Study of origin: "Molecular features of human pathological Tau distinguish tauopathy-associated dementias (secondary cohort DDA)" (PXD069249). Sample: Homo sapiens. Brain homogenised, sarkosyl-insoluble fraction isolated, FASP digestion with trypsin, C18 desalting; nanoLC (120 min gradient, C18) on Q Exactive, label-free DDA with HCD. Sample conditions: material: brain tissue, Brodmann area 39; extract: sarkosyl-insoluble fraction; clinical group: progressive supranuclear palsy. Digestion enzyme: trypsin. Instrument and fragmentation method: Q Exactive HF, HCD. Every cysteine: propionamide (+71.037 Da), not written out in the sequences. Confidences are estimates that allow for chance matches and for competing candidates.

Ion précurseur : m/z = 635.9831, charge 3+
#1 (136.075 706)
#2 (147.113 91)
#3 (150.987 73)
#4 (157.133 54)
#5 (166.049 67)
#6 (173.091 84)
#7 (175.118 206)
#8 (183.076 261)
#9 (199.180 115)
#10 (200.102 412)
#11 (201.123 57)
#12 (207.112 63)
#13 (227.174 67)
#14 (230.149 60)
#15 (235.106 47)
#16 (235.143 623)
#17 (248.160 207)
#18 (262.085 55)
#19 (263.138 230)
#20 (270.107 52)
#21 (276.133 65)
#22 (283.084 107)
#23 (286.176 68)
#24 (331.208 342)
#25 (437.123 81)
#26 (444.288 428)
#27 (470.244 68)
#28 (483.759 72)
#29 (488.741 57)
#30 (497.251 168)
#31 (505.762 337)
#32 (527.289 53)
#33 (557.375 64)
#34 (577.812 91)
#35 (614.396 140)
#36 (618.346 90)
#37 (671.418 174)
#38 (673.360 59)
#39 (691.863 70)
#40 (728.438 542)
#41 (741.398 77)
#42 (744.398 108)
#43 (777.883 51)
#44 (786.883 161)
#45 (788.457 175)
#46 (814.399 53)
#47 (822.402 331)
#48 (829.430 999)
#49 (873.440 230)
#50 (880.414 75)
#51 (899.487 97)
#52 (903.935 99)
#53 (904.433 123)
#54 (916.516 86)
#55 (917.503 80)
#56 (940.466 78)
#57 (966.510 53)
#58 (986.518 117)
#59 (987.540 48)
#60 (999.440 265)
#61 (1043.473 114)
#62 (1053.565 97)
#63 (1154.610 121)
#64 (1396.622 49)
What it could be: unassigned